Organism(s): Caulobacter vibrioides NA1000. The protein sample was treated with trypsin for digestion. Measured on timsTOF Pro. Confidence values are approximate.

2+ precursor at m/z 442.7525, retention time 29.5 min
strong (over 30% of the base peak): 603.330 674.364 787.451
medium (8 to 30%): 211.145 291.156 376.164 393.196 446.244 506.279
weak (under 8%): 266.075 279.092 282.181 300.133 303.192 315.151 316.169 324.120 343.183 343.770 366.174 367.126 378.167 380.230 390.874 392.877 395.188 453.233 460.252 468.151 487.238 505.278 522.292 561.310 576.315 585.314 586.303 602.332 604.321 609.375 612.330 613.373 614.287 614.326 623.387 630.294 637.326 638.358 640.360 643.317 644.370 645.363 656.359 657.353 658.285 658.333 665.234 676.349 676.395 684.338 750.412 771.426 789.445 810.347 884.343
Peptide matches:
- PLAPIMSR [99%]
PTMs: none
Molecular formula: C39H69N11O10S
Theoretical neutral mass: 883.4950 Da
Cleavages seen: 5 of 7
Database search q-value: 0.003
Protein match: Oxacillin resistance-associated protein fmtC (CCNA_02127, A0A0H3C9V2)
Protein's organism: Caulobacter vibrioides
Order not shown by the fragments: M6-R8
Peak assignments: 393.196 is y3, 506.279 is y4, 603.330 is y5, 674.364 is y6, 787.451 is y7, 211.145 is b2, 282.181 is b3, 376.164 is y3-17, 585.314 is y5-18, 586.303 is y5-17, 656.359 is y6-18